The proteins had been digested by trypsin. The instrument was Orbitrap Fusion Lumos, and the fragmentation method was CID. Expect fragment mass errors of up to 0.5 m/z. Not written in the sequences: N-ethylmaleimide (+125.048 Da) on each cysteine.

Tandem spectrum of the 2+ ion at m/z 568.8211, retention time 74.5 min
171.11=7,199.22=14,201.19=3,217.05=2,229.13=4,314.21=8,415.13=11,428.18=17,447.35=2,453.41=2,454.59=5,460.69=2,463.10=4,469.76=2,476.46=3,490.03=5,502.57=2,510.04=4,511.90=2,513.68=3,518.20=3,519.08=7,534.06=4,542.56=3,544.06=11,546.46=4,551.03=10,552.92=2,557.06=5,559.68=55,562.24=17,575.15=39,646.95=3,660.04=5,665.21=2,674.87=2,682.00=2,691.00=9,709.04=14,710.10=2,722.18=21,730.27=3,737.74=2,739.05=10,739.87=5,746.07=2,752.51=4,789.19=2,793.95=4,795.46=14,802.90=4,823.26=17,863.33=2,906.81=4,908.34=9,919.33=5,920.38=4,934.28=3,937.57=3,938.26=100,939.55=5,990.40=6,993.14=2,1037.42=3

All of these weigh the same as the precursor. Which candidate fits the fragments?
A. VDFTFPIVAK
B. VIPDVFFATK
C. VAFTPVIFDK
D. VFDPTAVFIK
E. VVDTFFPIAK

E; VVDTFFPIAK.

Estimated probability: 99%
Identified fragments: 171.11 = a2, 199.22 = b2, 314.21 = b3 or y3-NH3, 415.13 = b4, 428.18 = y4, 544.06 = b5-H2O, 559.68 = parent-H2O++, 562.24 = b5, 575.15 = y5, 709.04 = b6, 710.10 = b6 M+1, 722.18 = y6, 823.26 = y7, 919.33 = b8, 938.26 = y8, 990.40 = b9, 1037.42 = y9